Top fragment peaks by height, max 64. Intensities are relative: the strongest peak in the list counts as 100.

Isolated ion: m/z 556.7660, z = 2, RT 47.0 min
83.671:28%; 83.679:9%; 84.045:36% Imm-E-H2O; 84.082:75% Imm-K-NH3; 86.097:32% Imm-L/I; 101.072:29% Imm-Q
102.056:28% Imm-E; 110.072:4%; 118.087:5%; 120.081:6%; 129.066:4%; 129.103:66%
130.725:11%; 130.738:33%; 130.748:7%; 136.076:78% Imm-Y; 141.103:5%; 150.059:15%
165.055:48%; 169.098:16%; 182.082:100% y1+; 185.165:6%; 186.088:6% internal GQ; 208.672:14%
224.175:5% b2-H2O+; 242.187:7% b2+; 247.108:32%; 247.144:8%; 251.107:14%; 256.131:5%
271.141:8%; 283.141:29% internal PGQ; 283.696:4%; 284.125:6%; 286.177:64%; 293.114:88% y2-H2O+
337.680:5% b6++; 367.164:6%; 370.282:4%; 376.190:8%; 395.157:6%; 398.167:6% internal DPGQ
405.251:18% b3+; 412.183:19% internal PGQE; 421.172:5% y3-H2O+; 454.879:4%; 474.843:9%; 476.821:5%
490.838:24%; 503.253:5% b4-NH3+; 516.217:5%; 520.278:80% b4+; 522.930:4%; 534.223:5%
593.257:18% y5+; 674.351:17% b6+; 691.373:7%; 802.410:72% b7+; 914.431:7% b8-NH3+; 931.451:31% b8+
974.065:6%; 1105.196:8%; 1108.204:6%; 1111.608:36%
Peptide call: KLYDPGQEY
P(correct): 99%
Next best: none
PTMs: none
Protein match: Rho GTPase-activating protein 29 (ARHGAP29, Q52LW3)
Measured neutral mass: 1111.517 Da

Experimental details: Source organism: Homo sapiens. Experimental condition: material: ovarian tumor tissue; clinical group: high-grade serous ovarian carcinoma; extract: MHC class I immunoprecipitated peptides (W6/32). Undigested sample; no protease applied. Source instrument: Q Exactive HF.